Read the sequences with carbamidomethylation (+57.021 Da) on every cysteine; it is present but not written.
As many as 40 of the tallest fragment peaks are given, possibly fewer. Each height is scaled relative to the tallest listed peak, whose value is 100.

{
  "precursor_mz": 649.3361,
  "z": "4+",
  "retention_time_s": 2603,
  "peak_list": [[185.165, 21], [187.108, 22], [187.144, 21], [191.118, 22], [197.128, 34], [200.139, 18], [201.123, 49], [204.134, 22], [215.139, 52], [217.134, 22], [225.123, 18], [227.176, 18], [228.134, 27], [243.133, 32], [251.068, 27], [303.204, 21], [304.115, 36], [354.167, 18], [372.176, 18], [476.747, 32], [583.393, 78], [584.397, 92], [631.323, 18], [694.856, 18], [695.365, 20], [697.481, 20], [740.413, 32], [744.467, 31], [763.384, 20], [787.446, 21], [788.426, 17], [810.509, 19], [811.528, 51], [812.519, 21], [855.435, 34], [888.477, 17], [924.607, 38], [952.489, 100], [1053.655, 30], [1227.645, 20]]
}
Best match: QWQITNTVNHLAHVPDSFFAIR
ID confidence: weak
Could also be: none found
Observed mass: 2593.315 Da
Assignments:
| m/z | ion |
|---|---|
| 952.49 | y8 |
| 855.44 | y7 |
| 740.41 | y6 |
| 476.75 | y8^2+ |
| 763.38 | b13-H2O^2+ |
| 694.86 | b12-H2O^2+ |

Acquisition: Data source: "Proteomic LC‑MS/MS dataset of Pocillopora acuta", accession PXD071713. The sample was taken from Pocillopora acuta. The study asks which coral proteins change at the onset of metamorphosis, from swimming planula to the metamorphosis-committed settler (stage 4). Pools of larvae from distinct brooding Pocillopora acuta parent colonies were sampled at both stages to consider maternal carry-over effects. Pools of 10 larvae extracted with TFA and neutralised with Tris, reduced (TCEP), alkylated (chloroacetamide), trypsin-digested and C18-desalted. NanoLC on CSH C18 with a 45 min gradient, Q Exactive HF, positive ESI, Top20 DDA. Protease used: trypsin. Tandem mass spectra were obtained on Q Exactive HF by means of HCD fragmentation.